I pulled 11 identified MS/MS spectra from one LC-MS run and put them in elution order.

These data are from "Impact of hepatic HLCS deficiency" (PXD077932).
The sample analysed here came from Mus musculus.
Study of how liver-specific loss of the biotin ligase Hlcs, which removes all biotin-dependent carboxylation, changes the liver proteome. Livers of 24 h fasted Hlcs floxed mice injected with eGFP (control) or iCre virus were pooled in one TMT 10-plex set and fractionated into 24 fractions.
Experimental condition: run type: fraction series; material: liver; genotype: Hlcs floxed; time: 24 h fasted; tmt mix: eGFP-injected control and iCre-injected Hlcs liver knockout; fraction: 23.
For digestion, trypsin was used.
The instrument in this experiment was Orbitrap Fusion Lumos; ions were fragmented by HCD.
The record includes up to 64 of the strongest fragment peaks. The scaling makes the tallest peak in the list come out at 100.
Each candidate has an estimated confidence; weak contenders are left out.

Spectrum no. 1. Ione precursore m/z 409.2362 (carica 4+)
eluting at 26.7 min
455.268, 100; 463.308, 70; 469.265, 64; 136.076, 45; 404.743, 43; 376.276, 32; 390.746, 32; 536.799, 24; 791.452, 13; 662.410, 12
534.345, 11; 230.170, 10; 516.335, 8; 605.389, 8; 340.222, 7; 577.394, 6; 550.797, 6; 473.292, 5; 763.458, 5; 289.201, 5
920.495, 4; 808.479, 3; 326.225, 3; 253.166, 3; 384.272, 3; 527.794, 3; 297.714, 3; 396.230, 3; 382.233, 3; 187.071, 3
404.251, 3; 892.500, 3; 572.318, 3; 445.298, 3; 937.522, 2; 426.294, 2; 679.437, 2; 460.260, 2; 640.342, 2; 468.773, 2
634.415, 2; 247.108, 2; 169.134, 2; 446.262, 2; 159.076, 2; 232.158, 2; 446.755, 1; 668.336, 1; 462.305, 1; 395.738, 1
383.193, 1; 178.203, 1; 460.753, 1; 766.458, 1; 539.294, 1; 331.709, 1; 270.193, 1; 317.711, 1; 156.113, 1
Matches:
  LRRPVGEEYASK[+229.1629] 99%
Theoretical neutral mass: 1632.9150 Da; Source protein: Haloacid dehalogenase-like hydrolase domain-containing protein 3 (Hdhd3, Q9CYW4)
Fragment matches: y1 +K[+229.1629] = 376.276, y2 +S = 463.308, y2 2+ = 232.158, y3 +A = 534.345, b2 +LR = 270.193, b3 +R = 426.294, b6 +PVG = 679.437, b6 2+ = 340.222, b7 +E = 808.479, b7 2+ = 404.743, b8 +E = 937.522, b8 2+ = 469.265, b9 2+ +Y = 550.797, y2-H2O = 445.298, y3-H2O = 516.335, b2-NH3 = 253.166, b5-NH3 = 605.389, b6-NH3 = 662.410, b6-NH3 2+ = 331.709, b7-NH3 = 791.452, b7-H2O 2+ = 395.738, b7-NH3 2+ = 396.230, b8-NH3 = 920.495, b8-H2O 2+ = 460.260, b8-NH3 2+ = 460.753, internal-AS = 159.076, internal-GE = 187.071, internal-PVGE = 383.193, immonium Y = 136.076, whole tag = 230.170

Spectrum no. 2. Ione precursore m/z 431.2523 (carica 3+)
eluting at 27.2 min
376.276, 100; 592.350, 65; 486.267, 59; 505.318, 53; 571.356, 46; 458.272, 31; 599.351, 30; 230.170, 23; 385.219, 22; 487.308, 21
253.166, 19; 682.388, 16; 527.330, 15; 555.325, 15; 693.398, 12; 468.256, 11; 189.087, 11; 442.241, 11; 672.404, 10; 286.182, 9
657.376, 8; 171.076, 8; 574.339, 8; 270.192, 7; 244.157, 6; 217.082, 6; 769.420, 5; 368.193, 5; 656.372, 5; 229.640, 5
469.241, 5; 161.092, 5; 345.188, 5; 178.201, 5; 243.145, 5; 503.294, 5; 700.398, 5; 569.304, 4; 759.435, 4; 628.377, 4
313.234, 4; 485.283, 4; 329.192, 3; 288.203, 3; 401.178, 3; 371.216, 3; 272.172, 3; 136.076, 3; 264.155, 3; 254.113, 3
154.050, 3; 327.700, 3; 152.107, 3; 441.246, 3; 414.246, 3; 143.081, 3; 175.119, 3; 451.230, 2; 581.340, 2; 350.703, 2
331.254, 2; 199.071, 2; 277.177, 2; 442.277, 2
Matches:
  LRDTLTSEK[+229.1629] 99%
Theoretical neutral mass: 1290.7346 Da; Source protein: Calcyclin-binding protein (Cacybp, Q9CXW3)
Fragment matches: y1 +K[+229.1629] = 376.276, y2 +E = 505.318, y2 2+ = 253.166, y3 +S = 592.350, y4 +T = 693.398, b2 +LR = 270.192, b3 +D = 385.219, b4 +T = 486.267, b5 +L = 599.351, b6 +T = 700.398, b6 2+ = 350.703, y2-H2O = 487.308, y2-H2O 2+ = 244.157, y3-H2O = 574.339, b3-NH3 = 368.193, b4-H2O = 468.256, b4-NH3 = 469.241, b5-H2O = 581.340, b6-H2O = 682.388, b7-H2O = 769.420, a4 = 458.272, a5 = 571.356, a6 = 672.404, internal-TS-CO = 161.092, internal-TS-H2O = 171.076, internal-TS = 189.087, internal-DT-H2O = 199.071, internal-DT = 217.082, whole tag = 230.170

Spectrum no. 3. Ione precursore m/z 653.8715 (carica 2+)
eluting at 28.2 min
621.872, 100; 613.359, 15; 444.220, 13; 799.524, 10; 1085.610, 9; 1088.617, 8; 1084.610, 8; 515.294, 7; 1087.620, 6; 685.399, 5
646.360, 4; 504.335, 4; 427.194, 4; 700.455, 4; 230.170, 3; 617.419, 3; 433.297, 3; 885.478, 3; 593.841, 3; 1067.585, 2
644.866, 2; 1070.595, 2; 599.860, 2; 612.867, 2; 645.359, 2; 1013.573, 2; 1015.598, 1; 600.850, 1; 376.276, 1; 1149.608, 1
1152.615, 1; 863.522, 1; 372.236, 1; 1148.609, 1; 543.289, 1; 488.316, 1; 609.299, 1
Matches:
  RATDVM[+15.9949]IAGK[+229.1629] 90%
Theoretical neutral mass: 1305.7278 Da
Fragment matches: y1 +K[+229.1629] = 376.276, y2 +G = 433.297, y3 +A = 504.335, y4 +I = 617.419, y6 +VM[+15.9949] = 863.522, b4 = 444.220, b5 +V = 543.289, y5-CH4SO = 700.455, y6-CH4SO = 799.524, y8-CH4SO = 1015.598, b4-NH3 = 427.194, a5 = 515.294, parent-CH4SO 2+ = 621.872, parent-H2O 2+ = 644.866, parent-NH3 2+ = 645.359, whole tag = 230.170

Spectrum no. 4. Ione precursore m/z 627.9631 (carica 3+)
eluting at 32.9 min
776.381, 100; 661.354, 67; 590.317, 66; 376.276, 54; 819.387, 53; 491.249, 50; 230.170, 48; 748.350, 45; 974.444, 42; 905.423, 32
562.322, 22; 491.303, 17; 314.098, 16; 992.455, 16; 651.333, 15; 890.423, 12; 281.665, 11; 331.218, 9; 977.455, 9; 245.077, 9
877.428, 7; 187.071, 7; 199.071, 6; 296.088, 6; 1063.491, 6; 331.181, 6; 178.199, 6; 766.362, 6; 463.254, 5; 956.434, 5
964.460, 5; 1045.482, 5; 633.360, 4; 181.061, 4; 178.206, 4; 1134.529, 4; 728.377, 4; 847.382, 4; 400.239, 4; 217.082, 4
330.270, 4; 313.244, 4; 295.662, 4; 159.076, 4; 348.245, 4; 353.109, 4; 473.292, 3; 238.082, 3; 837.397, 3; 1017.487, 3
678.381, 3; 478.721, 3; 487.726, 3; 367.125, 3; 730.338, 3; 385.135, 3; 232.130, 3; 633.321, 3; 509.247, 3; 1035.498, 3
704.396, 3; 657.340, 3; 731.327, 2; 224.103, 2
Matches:
  [+229.1629]-TC[+57.0215]VADESAAN[-17.0265]C[+57.0215]DK[+229.1629] 90%
Theoretical neutral mass: 1880.8650 Da; Source protein: Albumin (Alb, P07724)
Fragment matches: y1 +K[+229.1629] = 376.276, y2 +D = 491.303, y3 +C[+57.0215] = 651.333, y4 +N[-17.0265] = 748.350, y5 +A = 819.387, y6 +A = 890.423, y7 +S = 977.455, b1 +[+229.1629]-T = 331.218, b2 +C[+57.0215] = 491.249, b3 +V = 590.317, b4 +A = 661.354, b5 +D = 776.381, b6 +E = 905.423, b7 +S = 992.455, b8 +A = 1063.491, b9 +A = 1134.529, y2-H2O = 473.292, y3-H2O = 633.321, y4-H2O = 730.338, y4-NH3 = 731.327, b7-H2O = 974.444, b8-H2O = 1045.482, a2 = 463.254, a3 = 562.322, a4 = 633.360, a6 = 877.428, a7 = 964.460, a8 = 1035.498, internal-SA = 159.076, internal-AD = 187.071, internal-ES-H2O = 199.071, internal-ES = 217.082, internal-DE = 245.077, whole tag = 230.170

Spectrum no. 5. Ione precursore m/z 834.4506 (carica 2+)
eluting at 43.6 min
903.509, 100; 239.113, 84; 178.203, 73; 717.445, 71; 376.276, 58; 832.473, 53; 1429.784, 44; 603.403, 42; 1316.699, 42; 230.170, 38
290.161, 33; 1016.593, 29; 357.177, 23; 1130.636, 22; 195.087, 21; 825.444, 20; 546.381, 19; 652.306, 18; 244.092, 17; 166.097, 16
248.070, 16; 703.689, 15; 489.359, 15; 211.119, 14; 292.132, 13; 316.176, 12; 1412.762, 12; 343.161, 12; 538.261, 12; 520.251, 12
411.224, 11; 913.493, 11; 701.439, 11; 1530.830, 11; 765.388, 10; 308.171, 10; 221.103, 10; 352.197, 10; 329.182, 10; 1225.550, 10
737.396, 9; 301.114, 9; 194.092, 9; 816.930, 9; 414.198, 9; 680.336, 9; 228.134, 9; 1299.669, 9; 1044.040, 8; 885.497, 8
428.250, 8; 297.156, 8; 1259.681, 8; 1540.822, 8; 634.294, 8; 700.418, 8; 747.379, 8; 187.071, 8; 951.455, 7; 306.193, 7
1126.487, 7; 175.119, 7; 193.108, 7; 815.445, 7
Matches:
  HTLGENIADNGGLK[+229.1629] 99%
Theoretical neutral mass: 1666.8841 Da; Source protein: Endothelin-converting enzyme 1 (Ece1, Q4PZA2)
Fragment matches: y1 +K[+229.1629] = 376.276, y2 +L = 489.359, y3 +G = 546.381, y4 +G = 603.403, y5 +N = 717.445, y6 +D = 832.473, y7 +A = 903.509, y8 +I = 1016.593, y9 +N = 1130.636, y10 +E = 1259.681, y11 +G = 1316.699, y12 +L = 1429.784, y13 +T = 1530.830, b2 +HT = 239.113, b3 +L = 352.197, b5 +GE = 538.261, b6 +N = 652.306, b7 +I = 765.388, b9 +AD = 951.455, y5-NH3 = 700.418, y6-NH3 = 815.445, y7-H2O = 885.497, y11-NH3 = 1299.669, y12-NH3 = 1412.762, b2-H2O = 221.103, b5-H2O = 520.251, b6-H2O = 634.294, b7-H2O = 747.379, a2 = 211.119, a7 = 737.396, parent-H2O 2+ = 825.444, internal-GE = 187.071, internal-NI = 228.134, internal-EN = 244.092, internal-GEN = 301.114, internal-ENI = 357.177, internal-LGEN = 414.198, whole tag = 230.170

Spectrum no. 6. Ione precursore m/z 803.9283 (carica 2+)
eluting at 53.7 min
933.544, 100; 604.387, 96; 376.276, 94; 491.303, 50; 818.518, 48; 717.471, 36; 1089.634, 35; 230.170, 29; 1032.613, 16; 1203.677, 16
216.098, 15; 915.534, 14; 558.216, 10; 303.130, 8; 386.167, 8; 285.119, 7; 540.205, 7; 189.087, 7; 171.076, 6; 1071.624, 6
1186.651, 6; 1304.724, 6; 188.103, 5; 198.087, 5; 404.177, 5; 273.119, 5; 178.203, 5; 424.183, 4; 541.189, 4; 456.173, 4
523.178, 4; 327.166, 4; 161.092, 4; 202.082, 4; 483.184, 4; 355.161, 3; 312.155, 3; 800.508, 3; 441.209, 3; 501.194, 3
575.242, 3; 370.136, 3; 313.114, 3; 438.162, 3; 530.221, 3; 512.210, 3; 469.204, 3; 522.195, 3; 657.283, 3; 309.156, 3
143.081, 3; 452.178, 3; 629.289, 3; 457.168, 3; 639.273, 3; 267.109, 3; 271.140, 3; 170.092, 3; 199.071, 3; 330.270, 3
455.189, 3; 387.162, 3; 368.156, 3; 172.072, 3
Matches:
  TSNTNGVDTILDK[+229.1629] 99%
Theoretical neutral mass: 1605.8413 Da; Source protein: Long-chain fatty acid transport protein 2 (Slc27a2, O35488)
Fragment matches: y1 +K[+229.1629] = 376.276, y2 +D = 491.303, y3 +L = 604.387, y4 +I = 717.471, y5 +T = 818.518, y6 +D = 933.544, y7 +V = 1032.613, y8 +G = 1089.634, y9 +N = 1203.677, y10 +T = 1304.724, b2 +TS = 189.087, b3 +N = 303.130, b4 +T = 404.177, b6 +NG = 575.242, y5-H2O = 800.508, y6-H2O = 915.534, y8-H2O = 1071.624, y9-NH3 = 1186.651, b2-H2O = 171.076, b3-H2O = 285.119, b4-H2O = 386.167, b5-NH3 = 501.194, b6-NH3 = 558.216, b7-NH3 = 657.283, a2 = 161.092, internal-NG = 172.072, internal-NT-CO = 188.103, internal-NT-H2O = 198.087, internal-SN = 202.082, internal-NT = 216.098, internal-NGV = 271.140, internal-TNG = 273.119, internal-NTNG = 387.162, whole tag = 230.170

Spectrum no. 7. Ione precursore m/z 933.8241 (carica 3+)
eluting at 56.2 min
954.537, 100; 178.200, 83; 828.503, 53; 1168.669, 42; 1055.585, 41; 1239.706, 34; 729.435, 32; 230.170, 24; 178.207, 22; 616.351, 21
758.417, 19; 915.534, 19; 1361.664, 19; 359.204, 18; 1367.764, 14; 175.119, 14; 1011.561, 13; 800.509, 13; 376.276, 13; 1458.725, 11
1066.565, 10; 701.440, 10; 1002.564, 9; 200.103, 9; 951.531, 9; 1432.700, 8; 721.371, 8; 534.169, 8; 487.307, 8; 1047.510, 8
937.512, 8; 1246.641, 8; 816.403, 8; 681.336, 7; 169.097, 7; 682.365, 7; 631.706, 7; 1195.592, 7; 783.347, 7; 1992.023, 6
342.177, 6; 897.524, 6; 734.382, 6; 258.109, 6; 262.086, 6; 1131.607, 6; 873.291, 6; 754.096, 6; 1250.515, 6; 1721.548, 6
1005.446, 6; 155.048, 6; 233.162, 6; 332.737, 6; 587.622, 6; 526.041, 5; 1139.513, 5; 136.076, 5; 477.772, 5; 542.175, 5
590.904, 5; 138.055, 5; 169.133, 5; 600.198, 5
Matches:
  K[+229.1629]EELVSSEDDAQALTPVTQGLPSR 98%
Theoretical neutral mass: 2798.4501 Da; Source protein: E3 ubiquitin-protein ligase BRE1B (Rnf40, Q3U319)
Fragment matches: y1 +R = 175.119, y3 +PS = 359.204, y7 = 758.417, y9 +PV = 954.537, y9 2+ = 477.772, y10 +T = 1055.585, y11 +L = 1168.669, y12 +A = 1239.706, y13 +Q = 1367.764, b2 +K[+229.1629]E = 487.307, b3 +E = 616.351, b4 +L = 729.435, b5 +V = 828.503, b6 +S = 915.534, b7 +S = 1002.564, b8 +E = 1131.607, b9 +D = 1246.641, b10 +D = 1361.664, b10 2+ = 681.336, b11 +A = 1432.700, b13 2+ +QA = 816.403, y3-NH3 = 342.177, y9-NH3 = 937.512, b6-H2O = 897.524, a4 = 701.440, a5 = 800.509, internal-AQ = 200.103, whole tag = 230.170

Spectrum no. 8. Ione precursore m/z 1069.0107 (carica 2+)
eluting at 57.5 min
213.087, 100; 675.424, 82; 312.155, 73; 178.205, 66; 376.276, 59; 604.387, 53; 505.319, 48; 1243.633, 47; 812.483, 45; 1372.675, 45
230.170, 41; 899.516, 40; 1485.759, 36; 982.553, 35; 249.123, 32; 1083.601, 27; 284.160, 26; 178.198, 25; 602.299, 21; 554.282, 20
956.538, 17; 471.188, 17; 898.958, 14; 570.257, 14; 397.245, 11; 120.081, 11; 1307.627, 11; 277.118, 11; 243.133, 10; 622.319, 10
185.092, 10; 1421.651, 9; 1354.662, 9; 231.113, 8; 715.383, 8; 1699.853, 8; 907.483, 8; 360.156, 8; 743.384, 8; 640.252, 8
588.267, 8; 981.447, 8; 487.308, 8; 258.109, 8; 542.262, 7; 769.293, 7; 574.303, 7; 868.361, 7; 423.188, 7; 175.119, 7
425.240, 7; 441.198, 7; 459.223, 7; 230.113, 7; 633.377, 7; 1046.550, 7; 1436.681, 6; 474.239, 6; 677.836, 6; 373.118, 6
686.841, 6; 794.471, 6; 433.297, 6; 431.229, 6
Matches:
  EFPDVLEC[+57.0215]TM[+15.9949]SHAVEK[+229.1629] 99%
Theoretical neutral mass: 2136.0070 Da; Source protein: Glutamate--cysteine ligase regulatory subunit (Gclm, O09172)
Fragment matches: y1 +K[+229.1629] = 376.276, y2 +E = 505.319, y3 +V = 604.387, y4 +A = 675.424, y5 +H = 812.483, y6 +S = 899.516, y7 +M[+15.9949] = 1046.550, y8 2+ +T = 574.303, y9 +C[+57.0215] = 1307.627, y10 +E = 1436.681, b2 +EF = 277.118, b5 +PDV = 588.267, y2-H2O = 487.308, y5-H2O = 794.471, y7-CH4SO = 982.553, y8-CH4SO = 1083.601, y9-CH4SO = 1243.633, y10-CH4SO = 1372.675, y11-CH4SO = 1485.759, y13-CH4SO = 1699.853, b4-H2O = 471.188, b5-H2O = 570.257, a2 = 249.123, internal-PDV = 312.155, internal-FPD = 360.156, internal-PDVL = 425.240, internal-FPDV = 459.223, internal-PDVLE = 554.282, immonium F = 120.081, whole tag = 230.170

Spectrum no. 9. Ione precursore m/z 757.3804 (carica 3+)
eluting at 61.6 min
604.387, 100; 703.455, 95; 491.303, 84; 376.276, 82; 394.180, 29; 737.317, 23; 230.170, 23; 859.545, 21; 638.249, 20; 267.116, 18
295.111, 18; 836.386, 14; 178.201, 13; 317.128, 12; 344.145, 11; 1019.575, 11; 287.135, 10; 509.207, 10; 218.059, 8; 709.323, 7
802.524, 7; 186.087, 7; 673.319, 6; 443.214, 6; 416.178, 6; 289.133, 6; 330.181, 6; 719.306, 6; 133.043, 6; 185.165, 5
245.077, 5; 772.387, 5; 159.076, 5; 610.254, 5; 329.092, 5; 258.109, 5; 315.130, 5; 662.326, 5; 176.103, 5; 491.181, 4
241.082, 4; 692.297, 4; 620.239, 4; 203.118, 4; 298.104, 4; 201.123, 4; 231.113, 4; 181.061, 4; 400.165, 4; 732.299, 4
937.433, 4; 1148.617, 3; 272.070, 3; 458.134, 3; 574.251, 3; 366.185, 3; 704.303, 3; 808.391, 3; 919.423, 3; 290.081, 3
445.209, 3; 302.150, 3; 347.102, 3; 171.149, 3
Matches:
  M[+15.9949]FVDEVVTGQEC[+57.0215]GVVLDK[+229.1629] 99%
Theoretical neutral mass: 2269.1173 Da; Source protein: Alanine--tRNA ligase, cytoplasmic (Aars1, Q8BGQ7)
Fragment matches: y1 +K[+229.1629] = 376.276, y2 +D = 491.303, y3 +L = 604.387, y4 +V = 703.455, y5 +V = 802.524, y6 +G = 859.545, y7 +C[+57.0215] = 1019.575, y8 +E = 1148.617, b2 +M[+15.9949]F = 295.111, b3 +V = 394.180, b4 +D = 509.207, b5 +E = 638.249, b6 +V = 737.317, b7 +V = 836.386, b8 +T = 937.433, b2-CH4SO = 231.113, b3-CH4SO = 330.181, b4-CH4SO = 445.209, b5-CH4SO = 574.251, b5-H2O = 620.239, b6-CH4SO = 673.319, b6-H2O = 719.306, b7-CH4SO = 772.387, b8-H2O = 919.423, a2 = 267.116, a3 = 366.185, a5 = 610.254, a6 = 709.323, a7 = 808.391, internal-TG = 159.076, internal-GQ = 186.087, internal-VT = 201.123, internal-C[+57.0215]G = 218.059, internal-DE = 245.077, internal-QE = 258.109, internal-EC[+57.0215]-H2O = 272.070, internal-TGQ = 287.135, internal-EC[+57.0215] = 290.081, internal-GQE = 315.130, internal-C[+57.0215]GV = 317.128, internal-EC[+57.0215]G-H2O = 329.092, internal-VDE = 344.145, internal-EC[+57.0215]G = 347.102, internal-TGQE = 416.178, internal-VDEV = 443.214, immonium C(cam) = 133.043, whole tag = 230.170

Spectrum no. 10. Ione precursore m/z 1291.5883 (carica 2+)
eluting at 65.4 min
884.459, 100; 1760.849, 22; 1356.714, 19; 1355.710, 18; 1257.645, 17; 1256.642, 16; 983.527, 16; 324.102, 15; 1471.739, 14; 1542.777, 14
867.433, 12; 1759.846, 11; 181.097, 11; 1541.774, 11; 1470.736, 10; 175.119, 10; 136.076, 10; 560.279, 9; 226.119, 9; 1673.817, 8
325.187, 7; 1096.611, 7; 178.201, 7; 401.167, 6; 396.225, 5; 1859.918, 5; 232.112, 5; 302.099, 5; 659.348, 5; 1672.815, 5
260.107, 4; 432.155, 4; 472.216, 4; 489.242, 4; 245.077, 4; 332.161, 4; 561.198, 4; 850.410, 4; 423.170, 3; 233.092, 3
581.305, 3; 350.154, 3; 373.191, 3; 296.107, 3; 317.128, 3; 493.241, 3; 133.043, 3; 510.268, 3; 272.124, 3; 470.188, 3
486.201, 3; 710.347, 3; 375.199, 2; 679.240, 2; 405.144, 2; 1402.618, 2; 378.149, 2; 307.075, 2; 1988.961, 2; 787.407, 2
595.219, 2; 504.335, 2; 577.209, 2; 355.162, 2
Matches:
  YC[+57.0215]VGDEVSMADVC[+57.0215]LVPQVANAER 99%
Theoretical neutral mass: 2581.1611 Da; Source protein: Maleylacetoacetate isomerase (Gstz1, Q9WVL0)
Fragment matches: y1 +R = 175.119, y3 +AE = 375.199, y4 +N = 489.242, y5 +A = 560.279, y6 +V = 659.348, y7 +Q = 787.407, y8 +P = 884.459, y9 +V = 983.527, y10 +L = 1096.611, y11 +C[+57.0215] = 1256.642, y12 +V = 1355.710, y13 +D = 1470.736, y14 +A = 1541.774, y15 +M = 1672.815, y16 +S = 1759.846, b2 +YC[+57.0215] = 324.102, b3 +V = 423.170, b5 +GD = 595.219, y4-NH3 = 472.216, y8-NH3 = 867.433, b5-H2O = 577.209, a2 = 296.107, internal-PQ = 226.119, internal-C[+57.0215]V-CO = 232.112, internal-DE = 245.077, internal-C[+57.0215]V = 260.107, internal-VGD = 272.124, internal-GDE = 302.099, internal-C[+57.0215]VG = 317.128, internal-VPQ = 325.187, internal-VC[+57.0215]L = 373.191, internal-PQVA = 396.225, internal-VGDE = 401.167, internal-SMAD = 405.144, internal-C[+57.0215]VGD = 432.155, internal-PQVAN = 510.268, internal-PQVANA = 581.305, immonium C(cam) = 133.043, immonium Y = 136.076, y11 iso1 = 1257.645, y12 iso1 = 1356.714, y13 iso1 = 1471.739, y14 iso1 = 1542.777, y15 iso1 = 1673.817, y16 iso1 = 1760.849

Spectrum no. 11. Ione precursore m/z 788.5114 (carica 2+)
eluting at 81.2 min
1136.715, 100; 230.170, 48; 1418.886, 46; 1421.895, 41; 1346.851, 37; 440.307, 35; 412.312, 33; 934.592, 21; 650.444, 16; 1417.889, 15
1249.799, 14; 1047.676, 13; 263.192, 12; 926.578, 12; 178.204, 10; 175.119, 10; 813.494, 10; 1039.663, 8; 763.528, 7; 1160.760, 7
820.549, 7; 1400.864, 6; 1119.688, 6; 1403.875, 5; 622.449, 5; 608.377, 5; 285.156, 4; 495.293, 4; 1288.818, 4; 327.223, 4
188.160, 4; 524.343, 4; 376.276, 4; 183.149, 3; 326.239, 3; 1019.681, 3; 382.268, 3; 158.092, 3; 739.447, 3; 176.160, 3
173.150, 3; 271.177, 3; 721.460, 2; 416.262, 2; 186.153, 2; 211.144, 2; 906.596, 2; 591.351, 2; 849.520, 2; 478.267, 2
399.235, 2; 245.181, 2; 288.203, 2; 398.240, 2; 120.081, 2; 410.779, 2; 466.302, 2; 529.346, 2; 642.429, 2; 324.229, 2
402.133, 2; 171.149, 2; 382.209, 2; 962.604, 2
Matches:
  [+229.1629]-PLPILGNLLQLR 98%
Theoretical neutral mass: 1575.0075 Da
Fragment matches: y1 +R = 175.119, y2 +L = 288.203, y3 +Q = 416.262, y4 +L = 529.346, y5 +L = 642.429, y7 +GN = 813.494, y8 +L = 926.578, y9 +I = 1039.663, y10 +P = 1136.715, y11 +L = 1249.799, b1 +[+229.1629]-P = 327.223, b2 +L = 440.307, b4 +PI = 650.444, b5 +L = 763.528, b6 +G = 820.549, b7 +N = 934.592, b8 +L = 1047.676, b9 +L = 1160.760, b10 +Q = 1288.818, y1-NH3 = 158.092, y2-NH3 = 271.177, y3-NH3 = 399.235, y6-NH3 = 739.447, y10-NH3 = 1119.688, a2 = 412.312, a4 = 622.449, a7 = 906.596, a8 = 1019.681, internal-LP-CO = 183.149, internal-LP = 211.144, internal-LGN = 285.156, internal-LPI = 324.229, internal-ILGN = 398.240, internal-PILGN = 495.293, internal-PILGNL = 608.377, whole tag = 230.170